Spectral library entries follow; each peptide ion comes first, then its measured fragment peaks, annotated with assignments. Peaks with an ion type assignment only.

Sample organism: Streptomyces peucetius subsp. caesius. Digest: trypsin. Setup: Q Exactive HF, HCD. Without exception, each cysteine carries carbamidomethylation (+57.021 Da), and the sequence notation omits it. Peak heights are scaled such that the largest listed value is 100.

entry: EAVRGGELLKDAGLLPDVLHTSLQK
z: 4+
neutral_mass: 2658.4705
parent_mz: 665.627
mz: [213.087, 242.150, 244.092, 258.145, 312.155, 329.183, 357.178, 475.286, 569.320, 576.331, 584.821, 620.342, 625.861, 695.386, 699.343, 705.385, 713.395, 761.934, 812.426, 826.469, 867.973, 868.473, 897.518, 925.511, 1137.625, 1168.613]
rel_int: [27.6, 20.1, 30.7, 15.0, 13.9, 16.3, 25.6, 12.4, 32.0, 40.0, 27.4, 10.4, 11.1, 12.2, 41.5, 9.4, 43.8, 9.5, 49.1, 17.0, 9.6, 19.0, 31.2, 100.0, 57.5, 10.8]
ann: ["int. PD", "int. LQ", "int. GGE", "y2-NH3", "int. PDV", "int. SLQ", "int. GGEL", "y4", "y10++", "y5", "b11++", "b12++", "y11++", "b20+++", "b7", "b14++", "y6", "b15++", "b8", "y7", "b17++", "b17++ iso1", "a9", "b9", "y10", "b11"]
Certainty: 99%

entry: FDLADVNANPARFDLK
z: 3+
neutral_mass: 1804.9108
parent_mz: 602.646
mz: [129.102, 130.087, 147.113, 235.108, 260.197, 263.103, 300.158, 376.188, 587.294, 846.486, 960.523, 1031.563, 1145.603]
rel_int: [100.0, 34.1, 68.7, 76.7, 91.9, 85.4, 38.6, 28.8, 29.2, 70.0, 30.4, 30.8, 41.2]
ann: ["y1-H2O", "y1-NH3", "y1", "a2", "y2", "b2", "int. DLA", "b3", "int. PARFD", "y7", "y8", "y9", "y10"]
Certainty: 99%

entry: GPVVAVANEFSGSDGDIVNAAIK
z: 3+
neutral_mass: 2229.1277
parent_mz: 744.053
mz: [155.082, 157.134, 169.134, 185.129, 197.129, 226.156, 244.093, 254.151, 260.198, 325.224, 331.235, 353.219, 356.194, 396.263, 424.254, 516.316, 523.323, 615.385, 728.465, 900.513, 1015.534, 1085.567, 1102.575]
rel_int: [37.2, 31.4, 24.7, 53.5, 17.6, 18.8, 20.4, 100.0, 19.4, 23.5, 18.1, 17.4, 20.6, 17.2, 33.5, 44.0, 21.8, 63.0, 17.5, 34.2, 17.8, 23.4, 38.6]
ann: ["b2", "int. AI-CO", "int. PV-CO", "int. AI", "int. PV", "a3", "int. NE", "b3", "y2", "a4", "y3", "b4", "int. AVAN", "a5", "b5", "y5", "b6", "y6", "y7", "y9", "y10", "y11-NH3", "y11"]
Certainty: 99%